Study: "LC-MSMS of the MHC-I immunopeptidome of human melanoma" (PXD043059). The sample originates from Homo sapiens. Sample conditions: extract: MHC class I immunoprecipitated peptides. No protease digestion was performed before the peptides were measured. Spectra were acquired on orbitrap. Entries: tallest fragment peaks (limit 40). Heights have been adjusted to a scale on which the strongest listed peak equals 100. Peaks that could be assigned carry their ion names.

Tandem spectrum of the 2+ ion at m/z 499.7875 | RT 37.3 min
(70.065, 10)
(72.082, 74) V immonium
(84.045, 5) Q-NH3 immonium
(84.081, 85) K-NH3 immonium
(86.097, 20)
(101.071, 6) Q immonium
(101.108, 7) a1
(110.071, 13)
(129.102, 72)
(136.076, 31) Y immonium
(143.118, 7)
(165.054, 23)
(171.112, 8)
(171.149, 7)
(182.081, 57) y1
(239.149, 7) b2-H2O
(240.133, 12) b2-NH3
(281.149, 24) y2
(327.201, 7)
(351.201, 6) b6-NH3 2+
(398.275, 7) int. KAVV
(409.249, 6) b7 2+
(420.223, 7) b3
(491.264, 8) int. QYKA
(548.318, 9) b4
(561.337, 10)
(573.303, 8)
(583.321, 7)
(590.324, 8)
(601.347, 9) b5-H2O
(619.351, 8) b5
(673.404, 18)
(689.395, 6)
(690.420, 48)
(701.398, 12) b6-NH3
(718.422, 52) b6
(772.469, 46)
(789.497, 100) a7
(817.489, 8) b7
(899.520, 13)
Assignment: KQYKAVVY
Probability correct: 99%
Runners-up: none
Mods: none
Monoisotopic mass: 997.5597 Da
Precursor error: +0.8 ppm
Cleavages seen: 5 of 7
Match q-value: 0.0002
From protein: Guanine nucleotide-binding protein G(i) subunit alpha-1 (GNAI1, P63096)
Position in protein: 67-74
Organism: Homo sapiens
Observed mass: 997.560 Da